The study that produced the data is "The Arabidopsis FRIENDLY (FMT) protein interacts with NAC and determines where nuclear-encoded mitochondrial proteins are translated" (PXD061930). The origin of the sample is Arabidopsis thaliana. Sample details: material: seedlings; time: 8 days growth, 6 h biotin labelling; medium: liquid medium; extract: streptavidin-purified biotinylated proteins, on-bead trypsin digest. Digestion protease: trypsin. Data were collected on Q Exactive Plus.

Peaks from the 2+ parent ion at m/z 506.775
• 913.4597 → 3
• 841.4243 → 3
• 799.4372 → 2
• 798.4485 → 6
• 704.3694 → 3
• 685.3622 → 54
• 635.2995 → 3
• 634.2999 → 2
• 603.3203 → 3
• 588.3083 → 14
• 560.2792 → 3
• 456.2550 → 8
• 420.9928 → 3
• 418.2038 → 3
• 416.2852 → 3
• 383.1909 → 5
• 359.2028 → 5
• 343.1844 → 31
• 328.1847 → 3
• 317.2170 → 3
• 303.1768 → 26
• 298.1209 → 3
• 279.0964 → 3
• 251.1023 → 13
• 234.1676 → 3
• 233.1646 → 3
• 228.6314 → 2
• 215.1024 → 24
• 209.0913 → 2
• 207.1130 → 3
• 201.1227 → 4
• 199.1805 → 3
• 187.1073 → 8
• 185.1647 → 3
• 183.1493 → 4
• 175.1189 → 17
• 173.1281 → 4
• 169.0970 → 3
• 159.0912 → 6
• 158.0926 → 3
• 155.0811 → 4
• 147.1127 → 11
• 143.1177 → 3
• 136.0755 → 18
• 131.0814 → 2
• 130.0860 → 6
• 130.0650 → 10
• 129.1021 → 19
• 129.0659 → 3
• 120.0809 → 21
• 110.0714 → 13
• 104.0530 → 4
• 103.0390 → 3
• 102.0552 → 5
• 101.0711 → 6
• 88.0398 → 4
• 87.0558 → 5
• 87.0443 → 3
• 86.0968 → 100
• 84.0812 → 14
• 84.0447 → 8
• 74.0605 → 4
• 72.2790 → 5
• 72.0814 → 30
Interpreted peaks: imm L/I 86.0968 | y6 685.3622 | y6(2+) 343.1844 | imm V 72.0814 | y2 303.1768 | b2 215.1024 | y1 175.1189 | y5 588.3083 | imm Q-17 84.0447 | a2 187.1073 | imm Q 101.0711 | y7 798.4485 | int. DLPG 383.1909 | imm D 88.0398 | int. PG 155.0811 | b3 328.1847 | y3 418.2038 | y1-17 158.0926
Likeliest peptide: VDLPGLDQR (99%)
Calculated mass: 1011.5349 Da; Bonds covered: 6 of 8; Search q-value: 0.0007; Neutral mass: 1011.535 Da; Peptide ends: one end was not made by the enzyme; Order not shown by the fragments: V1-D2, G5-L6